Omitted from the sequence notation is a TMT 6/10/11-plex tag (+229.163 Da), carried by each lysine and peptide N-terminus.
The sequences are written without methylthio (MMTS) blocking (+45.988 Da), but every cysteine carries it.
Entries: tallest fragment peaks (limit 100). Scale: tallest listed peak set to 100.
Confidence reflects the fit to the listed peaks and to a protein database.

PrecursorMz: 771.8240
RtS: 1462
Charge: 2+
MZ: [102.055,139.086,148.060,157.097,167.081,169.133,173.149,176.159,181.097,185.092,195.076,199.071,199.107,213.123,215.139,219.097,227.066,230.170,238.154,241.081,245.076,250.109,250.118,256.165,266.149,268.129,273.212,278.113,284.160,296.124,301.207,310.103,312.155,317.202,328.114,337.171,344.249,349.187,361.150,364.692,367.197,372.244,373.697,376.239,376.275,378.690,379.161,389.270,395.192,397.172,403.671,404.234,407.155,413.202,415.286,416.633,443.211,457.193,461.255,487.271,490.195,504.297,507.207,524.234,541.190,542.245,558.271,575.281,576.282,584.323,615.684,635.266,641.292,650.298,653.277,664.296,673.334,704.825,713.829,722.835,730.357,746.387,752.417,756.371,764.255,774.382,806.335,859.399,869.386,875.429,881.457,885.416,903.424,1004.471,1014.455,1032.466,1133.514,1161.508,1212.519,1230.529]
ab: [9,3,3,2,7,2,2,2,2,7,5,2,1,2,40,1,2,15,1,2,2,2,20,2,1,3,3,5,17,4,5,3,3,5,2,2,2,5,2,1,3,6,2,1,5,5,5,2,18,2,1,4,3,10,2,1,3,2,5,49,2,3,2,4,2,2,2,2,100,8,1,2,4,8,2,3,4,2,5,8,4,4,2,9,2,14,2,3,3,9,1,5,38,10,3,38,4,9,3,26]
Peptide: SSGDPTEEES(ph)PV, firm, 99%
PTMs: phosphorylation on S10
Mass error: -0.2 ppm
Share of listed intensity explained: 58%
Backbone bonds with an ion: 10 of 11
Protein's organism: Mus musculus
Explained peaks: immonium E 102.06, internal PT-H2O 181.10, internal PT 199.11, y2 215.14, whole tag 230.17, y3-H3PO4 284.16, b1 317.20, a2 376.24, b2 404.23, y4-H3PO4 413.20, internal PTEE 457.19, b3 461.26, y5-H3PO4 542.25, b4-H2O 558.27, b4 576.28, b5 673.33, prec-H3PO4²⁺ 722.84, a6 746.39, b6-H2O 756.37, b6 774.38, y8-H3PO4 869.39, a7 875.43, b7-H2O 885.42, b7 903.42, a8 1004.47, b8-H2O 1014.46, b8 1032.47, a9 1133.51, b9 1161.51, b10-H3PO4 1230.53

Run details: Organism: Mus musculus. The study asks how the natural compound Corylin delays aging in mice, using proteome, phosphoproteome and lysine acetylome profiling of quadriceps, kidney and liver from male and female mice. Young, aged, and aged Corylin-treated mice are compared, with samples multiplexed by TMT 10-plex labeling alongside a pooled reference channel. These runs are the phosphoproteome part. Experimental condition: strain: C57BL/6J; material: quadriceps muscle; extract: TiO2 phosphopeptide enrichment (acetyl-lysine flow-through); sex: female; mixed groups: young, aged, aged + Corylin, pooled reference. Protein cleavage by trypsin. Instrument of acquisition: Orbitrap Fusion Lumos.